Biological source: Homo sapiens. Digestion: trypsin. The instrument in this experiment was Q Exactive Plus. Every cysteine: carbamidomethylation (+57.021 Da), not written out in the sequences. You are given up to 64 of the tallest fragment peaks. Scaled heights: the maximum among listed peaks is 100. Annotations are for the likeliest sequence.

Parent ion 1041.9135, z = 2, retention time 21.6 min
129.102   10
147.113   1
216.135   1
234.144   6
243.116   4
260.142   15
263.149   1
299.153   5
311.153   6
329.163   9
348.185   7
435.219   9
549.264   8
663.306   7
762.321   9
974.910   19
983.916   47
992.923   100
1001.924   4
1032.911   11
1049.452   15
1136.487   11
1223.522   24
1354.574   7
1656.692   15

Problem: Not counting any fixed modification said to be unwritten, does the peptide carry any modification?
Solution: Yes. Modification(s): phosphorylation on S3.

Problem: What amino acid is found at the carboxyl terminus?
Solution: Lysine (K)

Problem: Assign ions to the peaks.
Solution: y1-18 (129.102), y1 (147.113), y2-18 (216.135), y2 (234.144), b2-17 (243.116), b2 (260.142), b3-98 (329.163), y3 (348.185), y4 (435.219), y5 (549.264), y6 (663.306), b8-98 (762.321), precursor-98^2 (992.923), precursor-18^2 (1032.911), y11 (1049.452), y12 (1136.487), y13 (1223.522), y14 (1354.574), y18 (1656.692)

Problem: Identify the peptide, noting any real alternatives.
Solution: KMS(+79.97)GGSTMSSGGGNTNNSNSK (85%) / KMSGGS(+79.97)TMSSGGGNTNNSNSK (10%)